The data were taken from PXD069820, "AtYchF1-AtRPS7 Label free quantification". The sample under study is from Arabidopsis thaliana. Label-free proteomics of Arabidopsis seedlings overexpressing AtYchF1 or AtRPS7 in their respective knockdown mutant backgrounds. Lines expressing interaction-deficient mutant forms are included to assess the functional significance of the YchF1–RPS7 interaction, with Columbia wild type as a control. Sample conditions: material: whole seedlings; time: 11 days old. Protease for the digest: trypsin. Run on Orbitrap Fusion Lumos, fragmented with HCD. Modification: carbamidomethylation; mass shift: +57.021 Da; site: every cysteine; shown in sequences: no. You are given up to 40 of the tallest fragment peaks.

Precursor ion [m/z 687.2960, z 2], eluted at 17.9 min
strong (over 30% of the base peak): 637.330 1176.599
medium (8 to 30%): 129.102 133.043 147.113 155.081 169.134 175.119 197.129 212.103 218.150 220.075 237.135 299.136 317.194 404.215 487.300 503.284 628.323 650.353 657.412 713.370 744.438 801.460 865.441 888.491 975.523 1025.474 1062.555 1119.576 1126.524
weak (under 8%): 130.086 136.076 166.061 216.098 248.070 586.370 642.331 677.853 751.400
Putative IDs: {"CSTCNTFVGEAK": "99%"}
Monoisotopic mass: 1372.5751 Da; Precursor error: +1.7 ppm; Cleavages seen: 9 of 11; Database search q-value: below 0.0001; Observed mass: 1372.577 Da
Fragment matches:
147.11 y1
218.15 y2
404.22 y4
503.28 y5
650.35 y6
751.40 y7
865.44 y8
1025.47 y9
1126.52 y10
248.07 b2
129.10 y1-H2O
130.09 y1-NH3
133.04 a1
220.08 a2